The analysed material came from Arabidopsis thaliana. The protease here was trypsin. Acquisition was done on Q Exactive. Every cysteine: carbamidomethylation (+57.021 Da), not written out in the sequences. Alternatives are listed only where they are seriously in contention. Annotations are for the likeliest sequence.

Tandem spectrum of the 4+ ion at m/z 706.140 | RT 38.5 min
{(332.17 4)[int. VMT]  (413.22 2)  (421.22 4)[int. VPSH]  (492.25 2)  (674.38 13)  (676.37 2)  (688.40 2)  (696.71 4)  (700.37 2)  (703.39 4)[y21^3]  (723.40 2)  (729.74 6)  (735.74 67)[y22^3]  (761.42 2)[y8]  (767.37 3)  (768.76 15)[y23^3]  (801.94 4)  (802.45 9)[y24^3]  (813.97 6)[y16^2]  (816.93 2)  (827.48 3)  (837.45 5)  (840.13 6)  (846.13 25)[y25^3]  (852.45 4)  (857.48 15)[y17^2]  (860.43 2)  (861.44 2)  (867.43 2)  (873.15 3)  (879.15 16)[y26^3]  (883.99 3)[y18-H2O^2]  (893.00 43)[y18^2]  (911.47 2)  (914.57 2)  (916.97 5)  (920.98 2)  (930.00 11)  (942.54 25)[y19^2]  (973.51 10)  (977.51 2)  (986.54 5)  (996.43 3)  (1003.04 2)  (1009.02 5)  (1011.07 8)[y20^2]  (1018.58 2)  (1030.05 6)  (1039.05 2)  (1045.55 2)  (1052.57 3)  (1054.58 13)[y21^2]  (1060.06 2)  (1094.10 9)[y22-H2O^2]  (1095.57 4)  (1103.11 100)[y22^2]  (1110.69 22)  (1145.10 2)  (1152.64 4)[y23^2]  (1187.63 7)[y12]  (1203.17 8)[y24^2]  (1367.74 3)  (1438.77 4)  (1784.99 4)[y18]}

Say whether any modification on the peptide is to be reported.
Modifications to report: none.

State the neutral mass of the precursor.
Neutral mass = 4 × (m/z − 1.00728) = 2820.531 Da.

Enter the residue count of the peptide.
Residues: 28.

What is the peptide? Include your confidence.
SVVMTVPSHVASGLLRPLSESAANALSK
Certainty: 0.99

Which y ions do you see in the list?
y8, y12, y16, y17, y18, y19, y20, y21, y22, y23, y24, y25 and y26.

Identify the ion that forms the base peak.
m/z 1103.11 is labelled y22^2, which refers to the last 22 residues (PSHVASGLLRPLSESAANALSK), charge 2+.